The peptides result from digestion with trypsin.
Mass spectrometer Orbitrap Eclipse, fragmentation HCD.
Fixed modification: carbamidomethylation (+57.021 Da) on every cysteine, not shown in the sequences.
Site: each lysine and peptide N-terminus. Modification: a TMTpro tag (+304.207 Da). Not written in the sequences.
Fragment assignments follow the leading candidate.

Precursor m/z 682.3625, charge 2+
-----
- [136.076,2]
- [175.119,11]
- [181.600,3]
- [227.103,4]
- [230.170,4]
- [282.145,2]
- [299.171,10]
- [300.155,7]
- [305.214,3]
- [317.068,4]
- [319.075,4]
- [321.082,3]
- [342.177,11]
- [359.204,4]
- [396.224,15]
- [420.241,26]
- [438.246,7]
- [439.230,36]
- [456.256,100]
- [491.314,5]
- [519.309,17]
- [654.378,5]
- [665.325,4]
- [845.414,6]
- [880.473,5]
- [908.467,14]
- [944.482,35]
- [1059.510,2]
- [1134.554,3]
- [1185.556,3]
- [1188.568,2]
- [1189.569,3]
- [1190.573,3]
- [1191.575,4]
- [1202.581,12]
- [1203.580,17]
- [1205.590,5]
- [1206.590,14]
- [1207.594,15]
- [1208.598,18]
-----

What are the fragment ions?
y1 +R 175.119, y3 +PS 359.204, y4 +P 456.256, y7 +YPE 845.414, y8 +V 944.482, b1 +D 420.241, b2 +V 519.309, b5 +YPE 908.467, y3-17 342.177, y4-18 438.246, y4-17 439.230, y6-17 665.325, a2 491.314, a3 654.378, a5 880.473, PE internal 227.103, PPS internal 282.145, Y immonium 136.076, whole tag 305.214

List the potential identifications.
DVYPEPPSR, probability 0.99

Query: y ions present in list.
y1, y3, y4, y7 and y8.